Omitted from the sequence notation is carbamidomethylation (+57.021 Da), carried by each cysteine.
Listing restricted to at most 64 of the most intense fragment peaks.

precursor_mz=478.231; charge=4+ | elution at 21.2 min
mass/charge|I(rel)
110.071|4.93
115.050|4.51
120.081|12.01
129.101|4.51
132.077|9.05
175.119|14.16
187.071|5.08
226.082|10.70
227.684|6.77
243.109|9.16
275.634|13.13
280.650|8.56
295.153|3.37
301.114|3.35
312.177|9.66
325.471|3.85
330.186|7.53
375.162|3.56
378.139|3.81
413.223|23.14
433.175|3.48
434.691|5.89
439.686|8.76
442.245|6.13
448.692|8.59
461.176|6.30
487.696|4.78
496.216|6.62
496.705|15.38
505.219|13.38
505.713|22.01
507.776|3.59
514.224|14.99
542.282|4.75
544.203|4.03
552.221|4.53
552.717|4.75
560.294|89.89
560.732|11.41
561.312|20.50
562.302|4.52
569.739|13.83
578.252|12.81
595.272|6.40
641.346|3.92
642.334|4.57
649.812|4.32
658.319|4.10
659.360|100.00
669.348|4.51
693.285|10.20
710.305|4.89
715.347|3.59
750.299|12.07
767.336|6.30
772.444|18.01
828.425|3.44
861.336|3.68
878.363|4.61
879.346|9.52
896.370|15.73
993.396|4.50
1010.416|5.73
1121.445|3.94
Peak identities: 175.119: y1 +R | 312.177: y2 +H | 413.223: y3 +T | 560.294: y4 +F | 280.650: y4^2+ | 659.360: y5 +V | 330.186: y5^2+ | 772.444: y6 +I | 507.776: y8^2+ +NQ | 658.319: y11^2+ +DGE | 496.216: b4 | 595.272: b5 +V | 710.305: b6 +D | 767.336: b7 +G | 896.370: b8 +E | 448.692: b8^2+ | 1010.416: b9 +N | 505.713: b9^2+ | 569.739: b10^2+ +Q | 295.153: y2-NH3 | 542.282: y4-H2O | 641.346: y5-H2O | 642.334: y5-NH3 | 442.245: y7-NH3^2+ | 649.812: y11-NH3^2+ | 378.139: b3-NH3 | 578.252: b5-NH3 | 693.285: b6-NH3 | 750.299: b7-NH3 | 375.162: b7-H2O^2+ | 878.363: b8-H2O | 879.346: b8-NH3 | 439.686: b8-H2O^2+ | 993.396: b9-NH3 | 496.705: b9-H2O^2+ | 1121.445: b10-NH3 | 560.732: b10-H2O^2+ | 187.071: int. GE | 243.109: int. NQ | 301.114: int. GEN | 110.071: imm(H) | 120.081: imm(F)
Best match: QEHTVDGENQIVFTHR
Confidence in the match: secure
Molecular formula: C81H124N26O28
Monoisotopic mass: 1908.9078 Da
Backbone bonds with an ion: 12 of 15
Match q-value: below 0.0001
Protein match: Tenascin (TNC, P24821)
Protein positions: 88-103
Species: Homo sapiens
Observed mass: 1908.895 Da
Termini: one end was not made by the enzyme
Order not shown by the fragments: Q1-T4

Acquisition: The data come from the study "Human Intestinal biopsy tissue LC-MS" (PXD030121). Species sampled: Homo sapiens. Sample conditions: material: colon biopsy tissue; clinical group: severe ulcerative colitis; treatment: none (no infliximab history). Digestion protease: trypsin. The peptide ions were fragmented by HCD; the mass spectrometer was Orbitrap Exploris 480.